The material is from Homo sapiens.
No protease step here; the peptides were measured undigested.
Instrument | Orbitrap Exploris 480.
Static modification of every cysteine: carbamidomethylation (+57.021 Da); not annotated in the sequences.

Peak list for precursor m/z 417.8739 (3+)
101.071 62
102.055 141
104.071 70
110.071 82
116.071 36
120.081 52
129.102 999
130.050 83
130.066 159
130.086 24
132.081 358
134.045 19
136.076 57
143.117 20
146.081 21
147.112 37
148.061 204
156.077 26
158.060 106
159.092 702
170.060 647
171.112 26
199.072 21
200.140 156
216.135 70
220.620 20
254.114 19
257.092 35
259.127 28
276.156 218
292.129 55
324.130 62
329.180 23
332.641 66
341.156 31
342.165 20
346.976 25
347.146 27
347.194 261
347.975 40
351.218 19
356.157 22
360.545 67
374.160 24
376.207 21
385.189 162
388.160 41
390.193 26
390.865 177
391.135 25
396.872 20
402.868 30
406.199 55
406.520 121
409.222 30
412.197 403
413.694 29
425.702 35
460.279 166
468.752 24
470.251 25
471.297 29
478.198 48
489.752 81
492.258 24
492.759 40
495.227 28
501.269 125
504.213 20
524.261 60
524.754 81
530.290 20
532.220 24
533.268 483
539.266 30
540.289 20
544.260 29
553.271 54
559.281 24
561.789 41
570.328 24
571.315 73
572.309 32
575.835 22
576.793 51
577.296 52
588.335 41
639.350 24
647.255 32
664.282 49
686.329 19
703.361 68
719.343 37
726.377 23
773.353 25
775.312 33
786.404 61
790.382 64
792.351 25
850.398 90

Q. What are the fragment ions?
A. y1 +E (148.061) | y2 +K (276.156) | y3 +A (347.194) | y4 +L (460.279) | y5 +Q (588.335) | y6 +D (703.361) | y7 +M(+15.99) (850.398) | y7^2+ (425.702) | y8^2+ +K (489.752) | y9^2+ +S (533.268) | b5 (664.282) | b5^2+ (332.641) | y1-H2O (130.050) | y2-NH3 (259.127) | y2-NH3^2+ (130.066) | y3-H2O (329.180) | y5-H2O (570.328) | y5-NH3 (571.315) | y6-NH3 (686.329) | y7-CH4SO (786.404) | y9-CH4SO^2+ (501.269) | y9-H2O^2+ (524.261) | y9-NH3^2+ (524.754) | b3-NH3 (385.189) | b4-NH3 (532.220) | b5-NH3 (647.255) | b5-NH3^2+ (324.130) | b6-NH3 (775.312) | b6-NH3^2+ (388.160) | b9-NH3^2+ (544.260) | p-NH3^3+ (412.197) | internal AK (200.140) | internal SK (216.135) | internal SKM(+15.99)D (478.198) | internal M(+15.99)DQL (504.213) | immonium Q (101.071) | immonium E (102.055) | immonium W (159.092)

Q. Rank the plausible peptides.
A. WSKM(+15.99)DQLAKE
Match confidence: 99%

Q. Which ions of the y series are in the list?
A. y1, y2, y3, y4, y5, y6, y7, y8 and y9.

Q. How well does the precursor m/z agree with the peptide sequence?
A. By calculation the m/z is 417.8728, which means an error of +2.7 ppm.

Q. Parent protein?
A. Chromogranin-A (CHGA, P10645), residues 342 to 351.